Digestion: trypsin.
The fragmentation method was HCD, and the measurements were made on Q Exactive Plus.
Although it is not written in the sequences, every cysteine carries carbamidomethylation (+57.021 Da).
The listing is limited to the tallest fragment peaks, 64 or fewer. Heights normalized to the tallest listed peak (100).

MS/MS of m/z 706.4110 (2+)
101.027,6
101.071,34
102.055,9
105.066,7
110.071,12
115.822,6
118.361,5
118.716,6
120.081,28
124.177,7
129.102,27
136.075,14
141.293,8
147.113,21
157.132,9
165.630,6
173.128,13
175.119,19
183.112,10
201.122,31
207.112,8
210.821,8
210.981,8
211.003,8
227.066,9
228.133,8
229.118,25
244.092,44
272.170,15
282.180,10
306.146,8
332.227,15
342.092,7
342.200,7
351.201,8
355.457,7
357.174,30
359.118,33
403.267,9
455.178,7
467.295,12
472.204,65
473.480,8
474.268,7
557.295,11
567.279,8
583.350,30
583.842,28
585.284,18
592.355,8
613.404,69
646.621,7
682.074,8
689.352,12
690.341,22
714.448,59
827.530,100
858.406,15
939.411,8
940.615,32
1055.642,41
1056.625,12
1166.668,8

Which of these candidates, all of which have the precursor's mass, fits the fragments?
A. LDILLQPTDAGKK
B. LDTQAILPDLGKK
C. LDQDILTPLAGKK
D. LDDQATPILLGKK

Answer: C

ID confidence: secure, 99%
Identified fragments: 101.071 (Q immonium); 129.102 (y1-H2O); 147.113 (y1); 201.122 (a2); 229.118 (b2); 244.092 (int DQ); 282.180 (int PLA); 332.227 (y3); 342.200 (int DIL); 357.174 (b3); 359.118 (int DQD); 403.267 (y4); 455.178 (b4-NH3); 467.295 (int PLAGK); 472.204 (b4); 557.295 (a5); 567.279 (b5-H2O); 583.350 (y11-H2O++); 583.842 (y11-NH3++); 585.284 (b5); 592.355 (y11++); 613.404 (y6); 714.448 (y7); 827.530 (y8); 940.615 (y9); 1055.642 (y10); 1166.668 (y11-NH3)